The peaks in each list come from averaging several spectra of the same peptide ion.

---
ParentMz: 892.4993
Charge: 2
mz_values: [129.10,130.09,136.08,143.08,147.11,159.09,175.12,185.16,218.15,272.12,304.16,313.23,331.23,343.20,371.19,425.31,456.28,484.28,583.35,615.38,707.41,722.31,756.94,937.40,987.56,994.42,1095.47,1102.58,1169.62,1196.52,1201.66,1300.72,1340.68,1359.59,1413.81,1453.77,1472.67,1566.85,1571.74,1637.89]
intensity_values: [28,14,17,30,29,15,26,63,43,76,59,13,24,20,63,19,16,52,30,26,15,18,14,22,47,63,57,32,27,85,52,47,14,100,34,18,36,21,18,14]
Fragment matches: 147.11 [y1 +K] | 218.15 [y2 +A] | 331.23 [y3 +L] | 615.38 [y6 +GNI] | 987.56 [y9 +TRN[Deamidated]] | 1102.58 [y10 +D] | 1201.66 [y11 +V] | 1300.72 [y12 +V] | 1413.81 [y13 +L] | 707.41 [y13++] | 756.94 [y14++ +V] | 143.08 [b2 +AA] | 272.12 [b3 +E] | 371.19 [b4 +V] | 484.28 [b5 +L] | 583.35 [b6 +V] | 1169.62 [b11] | 1340.68 [b13 +GN] | 1453.77 [b14 +I] | 1566.85 [b15 +L] | 1637.89 [b16 +A] | 129.10 [y1-H2O] | 130.09 [y1-NH3] | 343.20 [a4] | 456.28 [a5]
Shortlist:
1. AAEVLVVDTRN[Deamidated]GNILAK (secure)
Formula: C77H134N22O26 | Explained intensity: 56% | Bond coverage: 12 of 16

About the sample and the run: Material from Escherichia coli was analysed. Ions fragmented via HCD.